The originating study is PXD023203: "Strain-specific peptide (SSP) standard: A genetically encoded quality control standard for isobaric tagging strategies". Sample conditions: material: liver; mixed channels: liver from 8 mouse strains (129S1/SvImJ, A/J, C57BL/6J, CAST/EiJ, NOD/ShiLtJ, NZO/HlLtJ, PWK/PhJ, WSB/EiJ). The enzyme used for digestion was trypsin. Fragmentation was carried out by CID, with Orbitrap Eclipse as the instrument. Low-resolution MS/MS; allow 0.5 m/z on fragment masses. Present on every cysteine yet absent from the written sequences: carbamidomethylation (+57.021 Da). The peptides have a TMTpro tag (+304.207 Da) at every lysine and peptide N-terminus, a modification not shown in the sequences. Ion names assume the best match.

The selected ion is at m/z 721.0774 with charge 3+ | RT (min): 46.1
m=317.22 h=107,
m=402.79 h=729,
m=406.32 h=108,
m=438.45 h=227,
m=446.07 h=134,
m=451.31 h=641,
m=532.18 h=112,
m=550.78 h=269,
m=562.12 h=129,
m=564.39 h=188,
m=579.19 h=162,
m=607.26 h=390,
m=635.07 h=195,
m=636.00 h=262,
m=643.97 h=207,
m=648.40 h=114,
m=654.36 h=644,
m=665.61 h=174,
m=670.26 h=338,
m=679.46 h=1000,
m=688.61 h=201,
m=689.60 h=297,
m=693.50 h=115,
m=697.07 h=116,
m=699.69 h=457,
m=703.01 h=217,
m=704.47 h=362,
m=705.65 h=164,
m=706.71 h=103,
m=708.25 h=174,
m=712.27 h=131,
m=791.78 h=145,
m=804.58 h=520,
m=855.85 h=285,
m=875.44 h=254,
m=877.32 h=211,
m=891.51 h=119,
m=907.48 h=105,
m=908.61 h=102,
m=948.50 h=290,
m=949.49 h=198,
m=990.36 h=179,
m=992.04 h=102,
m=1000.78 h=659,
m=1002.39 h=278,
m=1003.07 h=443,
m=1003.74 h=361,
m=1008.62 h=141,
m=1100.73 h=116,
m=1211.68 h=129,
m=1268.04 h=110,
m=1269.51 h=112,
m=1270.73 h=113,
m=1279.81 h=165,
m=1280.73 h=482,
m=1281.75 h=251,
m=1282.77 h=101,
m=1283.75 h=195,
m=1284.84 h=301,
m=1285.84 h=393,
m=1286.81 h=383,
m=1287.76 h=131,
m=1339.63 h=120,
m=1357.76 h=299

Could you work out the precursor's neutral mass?
2160.210 Da, from (m/z − 1.00728) × 3.

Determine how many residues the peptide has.
The peptide has 14 residues.

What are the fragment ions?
{"b10++": 679.46, "y4++": 402.79, "y1+": 451.31, "y4+": 804.58, "b8++": 607.26, "b10+": 1357.76, "y6+": 948.50, "b13++": 855.85, "b7++": 550.78, "b9++": 636.00, "b5+": 875.44, "b5++": 438.45, "y9++": 643.97, "y6+ M+1": 949.49, "y2+": 579.19, "y5+": 891.51, "b7+": 1100.73, "b9+": 1270.73, "b3++": 317.22}

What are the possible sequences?
RGDLEPQLGSPQQK
Probability: 0.99

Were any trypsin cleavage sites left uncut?
1 in total, after R1.

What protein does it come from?
von Willebrand factor A domain-containing protein 8 (Vwa8, Q8CC88), residues 1698 to 1711.